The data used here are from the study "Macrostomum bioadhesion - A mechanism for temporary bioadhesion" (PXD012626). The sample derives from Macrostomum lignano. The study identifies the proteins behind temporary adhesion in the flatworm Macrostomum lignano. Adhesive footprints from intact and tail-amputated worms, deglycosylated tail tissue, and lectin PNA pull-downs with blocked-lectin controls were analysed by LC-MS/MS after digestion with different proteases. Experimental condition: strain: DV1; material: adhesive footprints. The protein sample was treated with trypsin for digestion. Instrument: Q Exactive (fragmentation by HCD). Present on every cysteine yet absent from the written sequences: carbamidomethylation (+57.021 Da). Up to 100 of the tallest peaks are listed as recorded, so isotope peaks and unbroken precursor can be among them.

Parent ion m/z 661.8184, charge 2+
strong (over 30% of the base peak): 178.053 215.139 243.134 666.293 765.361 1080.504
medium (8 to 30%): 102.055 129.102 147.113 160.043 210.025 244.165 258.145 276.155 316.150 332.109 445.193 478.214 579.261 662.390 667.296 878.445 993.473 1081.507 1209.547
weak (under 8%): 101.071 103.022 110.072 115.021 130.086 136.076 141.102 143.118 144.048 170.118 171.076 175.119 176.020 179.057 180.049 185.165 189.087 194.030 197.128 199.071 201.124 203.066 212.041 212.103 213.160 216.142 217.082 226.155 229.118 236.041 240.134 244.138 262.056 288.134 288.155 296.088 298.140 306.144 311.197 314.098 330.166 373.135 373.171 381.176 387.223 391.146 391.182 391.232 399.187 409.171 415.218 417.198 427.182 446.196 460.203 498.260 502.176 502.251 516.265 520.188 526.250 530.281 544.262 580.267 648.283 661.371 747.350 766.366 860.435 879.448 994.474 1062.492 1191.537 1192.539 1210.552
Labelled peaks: [(147.113, "y1+ +K"), (276.155, "y2+ +E"), (391.182, "y3+ +D"), (478.214, "y4+ +S"), (579.261, "y5+ +T"), (666.293, "y6+ +S"), (765.361, "y7+ +V"), (878.445, "y8+ +L"), (993.473, "y9+ +D"), (1080.504, "y10+ +S"), (1209.547, "y11+ +E"), (243.134, "b2+ +IE"), (330.166, "b3+ +S"), (445.193, "b4+ +D"), (129.102, "y1-H2O+"), (130.086, "y1-NH3+"), (258.145, "y2-H2O+"), (373.171, "y3-H2O+"), (460.203, "y4-H2O+"), (648.283, "y6-H2O+"), (747.350, "y7-H2O+"), (860.435, "y8-H2O+"), (1062.492, "y10-H2O+"), (1191.537, "y11-H2O+"), (427.182, "b4-H2O+"), (215.139, "a2+"), (417.198, "a4+"), (171.076, "int. ST-H2O"), (185.165, "int. LV-CO"), (189.087, "int. ST"), (199.071, "int. ES-H2O"), (201.124, "int. DL-CO"), (203.066, "int. SD"), (213.160, "int. LV"), (217.082, "int. ES"), (229.118, "int. DL"), (288.155, "int. VST"), (298.140, "int. SDL-H2O"), (314.098, "int. ESD-H2O"), (316.150, "int. SDL"), (332.109, "int. ESD"), (391.146, "int. STSD"), (415.218, "int. SDLV"), (102.055, "imm. E"), (216.142, "a2+ M+1"), (244.138, "b2+ M+1"), (446.196, "b4+ M+1"), (580.267, "y5+ M+1"), (667.296, "y6+ M+1"), (766.366, "y7+ M+1"), (879.448, "y8+ M+1"), (994.474, "y9+ M+1"), (1081.507, "y10+ M+1"), (1192.539, "y11-H2O+ M+1"), (1210.552, "y11+ M+1")]
Candidate: IESDLVSTSDEK [near certain]
Modified residues: none
Error: -2.0 ppm